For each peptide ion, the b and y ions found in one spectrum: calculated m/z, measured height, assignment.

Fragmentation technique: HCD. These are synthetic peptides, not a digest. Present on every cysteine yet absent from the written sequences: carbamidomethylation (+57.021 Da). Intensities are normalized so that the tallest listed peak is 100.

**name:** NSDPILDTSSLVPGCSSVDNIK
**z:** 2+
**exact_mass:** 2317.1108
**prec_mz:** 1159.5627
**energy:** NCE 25
#MZ | Int. | label
489.267 | 2 | y4
527.246 | 4 | b5
640.330 | 6 | b6
755.357 | 4 | b7
856.405 | 2 | b8
943.437 | 2 | b9
979.451 | 2 | y9
1001.512 | 8 | y19++
1059.025 | 2 | y20++
1076.504 | 100 | y10
1143.553 | 5 | b11
1175.573 | 15 | y11
1242.621 | 24 | b12
1288.657 | 4 | y12
1375.689 | 5 | y13
1462.721 | 6 | y14
1563.768 | 5 | y15
1678.795 | 7 | y16
1791.879 | 4 | y17

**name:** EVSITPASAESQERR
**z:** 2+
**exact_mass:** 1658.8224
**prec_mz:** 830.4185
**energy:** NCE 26
#MZ | Int. | label
175.119 | 43 | y1
331.220 | 46 | y2
530.282 | 25 | b5
565.781 | 30 | y10++
616.305 | 38 | y11++
716.363 | 21 | y13++
765.897 | 100 | y14++
1130.555 | 46 | y10
1329.617 | 19 | b13
1485.718 | 20 | b14

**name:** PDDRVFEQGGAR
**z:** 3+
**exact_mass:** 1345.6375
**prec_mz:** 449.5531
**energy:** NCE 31
#MZ | Int. | label
175.119 | 7 | y1
213.087 | 6 | b2
242.611 | 6 | b4++
246.156 | 2 | y2
292.145 | 4 | b5++
303.178 | 5 | y3
360.199 | 35 | y4
365.680 | 7 | b6++
430.201 | 12 | b7++
484.215 | 3 | b4
488.258 | 22 | y5
494.230 | 6 | b8++
510.273 | 12 | y9++
567.786 | 37 | y10++
583.283 | 7 | b5
617.300 | 22 | y6
625.300 | 100 | y11++
730.352 | 8 | b6
764.369 | 3 | y7
859.394 | 10 | b7
863.437 | 2 | y8

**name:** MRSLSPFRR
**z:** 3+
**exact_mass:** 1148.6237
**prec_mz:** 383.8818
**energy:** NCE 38
#MZ | Int. | label
166.114 | 1 | y2++
175.119 | 100 | y1
188.094 | 3 | b3++
239.648 | 2 | y3++
288.149 | 16 | b2
288.174 | 7 | y4++
331.220 | 2 | y2
331.690 | 8 | y5++
336.679 | 2 | b6++
375.181 | 28 | b3
388.232 | 3 | y6++
431.748 | 23 | y7++
478.288 | 6 | y3
488.263 | 27 | b8++
488.265 | 27 | b4
575.297 | 20 | b5
662.373 | 4 | y5
819.418 | 2 | b7